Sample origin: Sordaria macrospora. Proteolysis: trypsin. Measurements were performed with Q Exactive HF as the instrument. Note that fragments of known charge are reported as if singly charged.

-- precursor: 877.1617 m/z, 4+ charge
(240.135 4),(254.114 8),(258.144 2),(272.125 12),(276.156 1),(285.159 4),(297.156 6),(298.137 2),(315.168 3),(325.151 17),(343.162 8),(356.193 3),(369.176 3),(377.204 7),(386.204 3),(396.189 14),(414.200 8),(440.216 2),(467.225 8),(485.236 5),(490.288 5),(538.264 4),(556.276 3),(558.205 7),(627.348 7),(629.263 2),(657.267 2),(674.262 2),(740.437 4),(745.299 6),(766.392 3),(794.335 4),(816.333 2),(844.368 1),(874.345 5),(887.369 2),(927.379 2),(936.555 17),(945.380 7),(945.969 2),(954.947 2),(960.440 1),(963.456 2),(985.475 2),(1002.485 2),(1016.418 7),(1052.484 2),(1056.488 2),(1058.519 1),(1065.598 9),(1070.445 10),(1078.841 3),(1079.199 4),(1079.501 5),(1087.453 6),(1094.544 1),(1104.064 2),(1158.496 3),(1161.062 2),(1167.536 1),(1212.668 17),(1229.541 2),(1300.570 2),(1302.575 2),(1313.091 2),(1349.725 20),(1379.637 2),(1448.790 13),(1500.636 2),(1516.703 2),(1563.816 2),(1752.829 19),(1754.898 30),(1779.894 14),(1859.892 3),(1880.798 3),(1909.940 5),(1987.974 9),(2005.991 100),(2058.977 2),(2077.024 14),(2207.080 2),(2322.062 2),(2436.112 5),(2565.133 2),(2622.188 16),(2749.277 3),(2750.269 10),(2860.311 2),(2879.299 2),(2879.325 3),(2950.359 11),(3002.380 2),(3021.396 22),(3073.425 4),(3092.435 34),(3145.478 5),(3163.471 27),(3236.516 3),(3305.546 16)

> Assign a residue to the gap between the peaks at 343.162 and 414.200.
The distance between the peaks is 71.038, which fits the residue mass of alanine (A), 71.037.

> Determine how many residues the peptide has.
It contains 33 residues.

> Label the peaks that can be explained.
- 276.16: y2
- 377.20: y3
- 490.29: y4
- 627.35: y5
- 740.44: y6
- 936.56: y8
- 1065.60: y9
- 1212.67: y10
- 1349.73: y11
- 1448.79: y12
- 1563.82: y13
- 1779.89: y15
- 2005.99: y17
- 2077.02: y18
- 1161.06: y20(2+)
- 2436.11: y21
- 2622.19: y23
- 2750.27: y24
- 2879.33: y25
- 2950.36: y26
- 3021.40: y27
- 3092.44: y28
- 3163.47: y29
- 1078.84: y30(3+)
- 3305.55: y31
- 272.13: b3
- 343.16: b4
- 414.20: b5
- 485.24: b6
- 556.28: b7
- 1300.57: b14
- 1500.64: b16
- 2879.30: b28
- 960.44: b28(3+)
- 258.14: y2-18
- 945.97: y16-18(2+)
- 1987.97: y17-18
- 1094.54: y19-18(2+)
- 3145.48: y29-18
- 254.11: b3-18
- 325.15: b4-18
- 396.19: b5-18
- 467.23: b6-18
- 538.26: b7-18
- 1167.54: b13-18
- 1070.45: b22-17(2+)
- 315.17: a4
- 386.20: a5
- 558.21: internal PESED

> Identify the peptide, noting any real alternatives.
EAAAAAAAEKGEDDEAPESEDVHFEPVIHLTEK
Reliability: high, 99%

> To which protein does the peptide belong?
RanBD1 domain-containing protein (SMACR_01879, A0A8S8ZYP0), residues 67 to 99.

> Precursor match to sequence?
Expected m/z 877.1615; deviation +0.2 ppm.